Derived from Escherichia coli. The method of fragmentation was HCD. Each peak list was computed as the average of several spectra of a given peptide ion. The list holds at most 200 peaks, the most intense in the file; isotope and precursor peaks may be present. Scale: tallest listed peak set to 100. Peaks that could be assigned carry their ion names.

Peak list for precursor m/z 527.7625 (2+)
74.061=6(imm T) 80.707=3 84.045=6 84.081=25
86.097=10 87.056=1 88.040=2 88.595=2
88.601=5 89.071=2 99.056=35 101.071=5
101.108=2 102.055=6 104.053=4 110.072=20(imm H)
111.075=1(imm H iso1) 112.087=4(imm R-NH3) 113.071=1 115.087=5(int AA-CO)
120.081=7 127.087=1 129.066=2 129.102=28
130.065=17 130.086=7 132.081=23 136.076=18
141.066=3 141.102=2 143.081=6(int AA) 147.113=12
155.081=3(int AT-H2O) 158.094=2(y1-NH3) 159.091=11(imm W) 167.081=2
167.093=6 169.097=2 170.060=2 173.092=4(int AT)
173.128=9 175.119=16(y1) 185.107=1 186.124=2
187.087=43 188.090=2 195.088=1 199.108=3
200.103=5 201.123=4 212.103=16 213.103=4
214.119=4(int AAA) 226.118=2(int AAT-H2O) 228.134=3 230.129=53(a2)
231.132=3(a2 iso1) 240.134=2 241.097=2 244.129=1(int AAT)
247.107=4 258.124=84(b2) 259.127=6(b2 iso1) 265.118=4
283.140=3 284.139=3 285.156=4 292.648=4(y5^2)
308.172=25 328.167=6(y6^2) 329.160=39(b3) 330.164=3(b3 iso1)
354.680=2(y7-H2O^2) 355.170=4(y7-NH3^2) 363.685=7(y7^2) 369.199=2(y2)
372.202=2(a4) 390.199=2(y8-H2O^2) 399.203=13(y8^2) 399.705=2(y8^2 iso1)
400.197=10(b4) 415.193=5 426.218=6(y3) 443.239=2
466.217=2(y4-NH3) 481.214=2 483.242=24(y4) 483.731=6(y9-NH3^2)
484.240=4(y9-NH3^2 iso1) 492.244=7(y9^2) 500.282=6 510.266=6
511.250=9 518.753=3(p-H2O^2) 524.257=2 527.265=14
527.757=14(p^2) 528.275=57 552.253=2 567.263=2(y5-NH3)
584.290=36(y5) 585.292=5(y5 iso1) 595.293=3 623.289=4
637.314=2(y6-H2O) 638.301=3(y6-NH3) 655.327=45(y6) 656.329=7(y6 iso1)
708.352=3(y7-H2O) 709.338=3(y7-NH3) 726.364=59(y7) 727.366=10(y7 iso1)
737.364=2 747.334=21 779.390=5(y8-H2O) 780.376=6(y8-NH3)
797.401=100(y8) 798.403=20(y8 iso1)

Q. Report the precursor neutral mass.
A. 1053.510 Da, calculated as (m/z − 1.00728) × 2.

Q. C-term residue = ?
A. Arginine (R).

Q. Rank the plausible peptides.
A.
  AWAAATGGH[+57.0215]R (prob. 99%)

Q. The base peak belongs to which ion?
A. The peak at m/z 797.401 is y8: the last 8 residues (AAATGGHR), charge 1+.

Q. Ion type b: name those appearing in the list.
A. b2, b3 and b4.

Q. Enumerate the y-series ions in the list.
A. y1, y2, y3, y4, y5, y6, y7, y8 and y9.

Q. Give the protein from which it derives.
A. Ketol-acid reductoisomerase (NADP(+)) (ilvC, P05793), residues 193 to 202.